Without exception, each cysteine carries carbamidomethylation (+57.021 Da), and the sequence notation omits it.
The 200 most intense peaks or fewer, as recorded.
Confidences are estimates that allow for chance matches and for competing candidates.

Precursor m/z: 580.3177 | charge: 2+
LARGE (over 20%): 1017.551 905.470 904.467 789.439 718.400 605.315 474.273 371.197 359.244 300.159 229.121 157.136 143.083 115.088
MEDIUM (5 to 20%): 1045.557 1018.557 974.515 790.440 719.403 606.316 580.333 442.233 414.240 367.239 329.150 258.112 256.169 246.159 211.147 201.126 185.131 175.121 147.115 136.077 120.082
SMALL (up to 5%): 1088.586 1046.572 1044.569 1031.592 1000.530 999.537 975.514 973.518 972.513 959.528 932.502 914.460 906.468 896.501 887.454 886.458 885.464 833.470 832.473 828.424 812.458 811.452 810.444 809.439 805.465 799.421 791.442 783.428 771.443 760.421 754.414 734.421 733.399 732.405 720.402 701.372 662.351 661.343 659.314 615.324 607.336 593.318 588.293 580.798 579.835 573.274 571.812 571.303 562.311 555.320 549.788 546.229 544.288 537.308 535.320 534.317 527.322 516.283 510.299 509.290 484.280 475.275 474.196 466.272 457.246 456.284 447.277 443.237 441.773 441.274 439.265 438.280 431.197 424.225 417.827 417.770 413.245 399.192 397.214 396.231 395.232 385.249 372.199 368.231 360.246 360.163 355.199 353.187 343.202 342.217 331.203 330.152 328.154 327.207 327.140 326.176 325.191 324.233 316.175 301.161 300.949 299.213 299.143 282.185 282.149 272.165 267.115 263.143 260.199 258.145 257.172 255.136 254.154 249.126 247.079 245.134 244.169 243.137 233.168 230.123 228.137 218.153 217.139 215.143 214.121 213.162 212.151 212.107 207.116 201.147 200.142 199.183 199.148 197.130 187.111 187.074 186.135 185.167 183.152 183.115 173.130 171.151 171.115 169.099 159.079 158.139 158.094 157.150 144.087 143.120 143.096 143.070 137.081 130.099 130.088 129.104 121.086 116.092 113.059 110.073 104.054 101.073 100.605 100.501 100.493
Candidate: AALDALMDIAR
Confidence: 99%
Modified residues: none | Elemental formula: C49H86N14O16S | Monoisotopic mass: 1158.6067 Da | Mass error: +12.2 ppm | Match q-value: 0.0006 | Precursor neutral mass: 1158.621 Da | Order taken from the database: none
Marked peaks: 904.467: y8, 605.315: y5, 789.439: y7, 718.400: y6, 143.083: b2, 300.159: ALD internal, 905.470: y8 isotope, 115.088: a2, 474.273: y4, 359.244: y3, 229.121: LD internal, 1017.551: y9, 157.136: AL-CO internal, 371.197: b4, 790.440: y7 isotope, 719.403: y6 isotope, 606.316: y5 isotope, 185.131: AL internal, 256.169: b3, 175.121: y1, 201.126: LD-CO internal, 442.233: b5, 1018.557: y9 isotope, 246.159: y2, 414.240: a5, 475.275: y4 isotope, 301.161: ALD internal isotope, 158.139: AL-CO internal isotope, 353.187: b4-H2O, 360.246: y3 isotope, 186.135: AL internal isotope, 360.163: LMD internal, 413.245: LDAL internal, 906.468: y8 2nd isotope, 886.458: y8-H2O, 187.074: DA internal, 555.320: b6, 372.199: b4 isotope, 424.225: b5-H2O, 230.123: LD internal isotope, 999.537: y9-H2O, 443.237: b5 isotope, 343.202: a4, 1088.586: y10, 527.322: a6, 887.454: y8-H2O isotope, 217.139: LM-CO internal, 159.079: DA-CO internal, 144.087: b2 isotope, 588.293: y5-NH3, 720.402: y6 2nd isotope, 257.172: b3 isotope, 158.094: y1-NH3, 791.442: y7 2nd isotope, 104.054: imm(M), 342.217: y3-NH3, 245.134: LM internal, 701.372: y6-NH3, 316.175: ALM internal, 247.079: MD internal, 457.246: y4-NH3, 537.308: b6-H2O, 116.092: a2 isotope

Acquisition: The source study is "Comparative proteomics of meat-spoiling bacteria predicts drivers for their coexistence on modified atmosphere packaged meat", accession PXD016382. The sample: material: bacterial cells; medium: meat simulation medium; time: exponential growth phase. Digestion enzyme: trypsin. Fragment spectra were generated by HCD and measured on Q Exactive HF-X.